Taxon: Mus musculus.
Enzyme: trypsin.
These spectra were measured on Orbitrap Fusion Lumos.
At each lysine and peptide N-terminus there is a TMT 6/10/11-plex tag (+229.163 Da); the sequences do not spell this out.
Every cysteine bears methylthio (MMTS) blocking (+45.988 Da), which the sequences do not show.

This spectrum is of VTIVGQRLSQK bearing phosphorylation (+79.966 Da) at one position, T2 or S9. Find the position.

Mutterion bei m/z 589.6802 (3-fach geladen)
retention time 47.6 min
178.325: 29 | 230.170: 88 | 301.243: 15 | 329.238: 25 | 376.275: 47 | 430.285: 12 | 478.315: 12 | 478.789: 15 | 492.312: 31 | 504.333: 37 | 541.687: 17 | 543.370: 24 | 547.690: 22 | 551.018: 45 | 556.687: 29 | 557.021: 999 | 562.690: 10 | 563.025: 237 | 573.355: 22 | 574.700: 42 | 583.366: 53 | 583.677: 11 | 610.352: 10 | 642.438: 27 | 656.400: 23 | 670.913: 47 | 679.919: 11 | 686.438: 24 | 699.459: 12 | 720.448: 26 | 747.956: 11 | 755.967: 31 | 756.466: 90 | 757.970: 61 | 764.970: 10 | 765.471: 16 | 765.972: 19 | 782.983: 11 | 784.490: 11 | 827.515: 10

The modification lies on S9, hence VTIVGQRLS[+79.9663]QK. The evidence from b7++ at 492.312, b3+ at 543.370 and b4+ at 642.438 fits S9 and not T2.

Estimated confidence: secure
Fragment annotation:
m/z 557.021: prec-H3PO4+++
m/z 230.170: intact tag
m/z 583.366: b9-H3PO4++
m/z 670.913: y10-H3PO4++
m/z 376.275: y1+
m/z 504.333: y2+
m/z 492.312: b7++
m/z 642.438: b4+
m/z 329.238: b1+
m/z 543.370: b3+
m/z 686.438: y4-H3PO4+
m/z 573.355: y3-H3PO4+
m/z 301.243: a1+
m/z 430.285: b2+
m/z 699.459: b5+
m/z 583.677: prec-H2O+++
m/z 827.515: b6+